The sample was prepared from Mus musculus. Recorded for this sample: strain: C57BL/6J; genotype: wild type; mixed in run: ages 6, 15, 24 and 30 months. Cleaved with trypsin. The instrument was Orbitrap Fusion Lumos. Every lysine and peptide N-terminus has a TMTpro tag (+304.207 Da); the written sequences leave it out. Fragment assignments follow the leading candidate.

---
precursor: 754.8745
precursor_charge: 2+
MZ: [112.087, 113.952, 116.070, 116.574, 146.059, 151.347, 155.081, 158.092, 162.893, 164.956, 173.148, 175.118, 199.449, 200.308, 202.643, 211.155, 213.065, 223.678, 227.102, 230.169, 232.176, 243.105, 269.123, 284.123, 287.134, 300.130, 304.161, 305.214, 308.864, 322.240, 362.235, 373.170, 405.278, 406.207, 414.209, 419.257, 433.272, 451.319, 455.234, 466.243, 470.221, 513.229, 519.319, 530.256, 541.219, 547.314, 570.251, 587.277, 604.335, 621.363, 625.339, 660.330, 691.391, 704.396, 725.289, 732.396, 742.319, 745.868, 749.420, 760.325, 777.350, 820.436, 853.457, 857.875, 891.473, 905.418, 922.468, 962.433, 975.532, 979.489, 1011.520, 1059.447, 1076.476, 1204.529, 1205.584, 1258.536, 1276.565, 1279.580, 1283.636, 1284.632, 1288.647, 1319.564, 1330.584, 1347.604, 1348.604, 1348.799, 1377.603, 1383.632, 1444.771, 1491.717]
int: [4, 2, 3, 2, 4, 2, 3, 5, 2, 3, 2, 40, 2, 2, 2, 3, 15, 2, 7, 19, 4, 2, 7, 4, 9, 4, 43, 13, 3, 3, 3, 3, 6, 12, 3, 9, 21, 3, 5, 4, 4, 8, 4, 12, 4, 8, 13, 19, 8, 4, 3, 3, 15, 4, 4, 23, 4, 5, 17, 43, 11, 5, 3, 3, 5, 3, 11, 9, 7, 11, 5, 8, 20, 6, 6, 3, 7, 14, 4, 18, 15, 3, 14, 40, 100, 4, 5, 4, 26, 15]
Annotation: 112.087 Imm-R-NH3; 158.092 y1-NH3; 175.118 y1; 284.123 int. GPE; 287.134 y2-NH3; 300.130 int. NGQ; 304.161 y2; 305.214 whole tag; 405.278 a1; 433.272 b1; 513.229 y4-NH3; 519.319 a2; 530.256 y4; 547.314 b2; 570.251 y5-NH3; 587.277 y5; 604.335 b3; 704.396 a4; 732.396 b4; 745.868 p-H2O^2; 760.325 y6-NH3; 777.350 y6; 922.468 b5; 962.433 y8; 979.489 b6; 1059.447 y9-NH3; 1076.476 y9; 1205.584 b8
Best match: QNGQW(kyn)GPEER, probability 90%
Modified residues: oxidation to kynurenine on W5
Molecular formula: C57[13C]7H98N18[15N]2O22
Calculated monoisotopic mass: 1507.7340 Da
Mass error: +0.3 ppm
Matched intensity: 42%
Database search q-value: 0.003
From protein: Galectin-9 (Lgals9, O08573)
Measured neutral mass: 1507.734 Da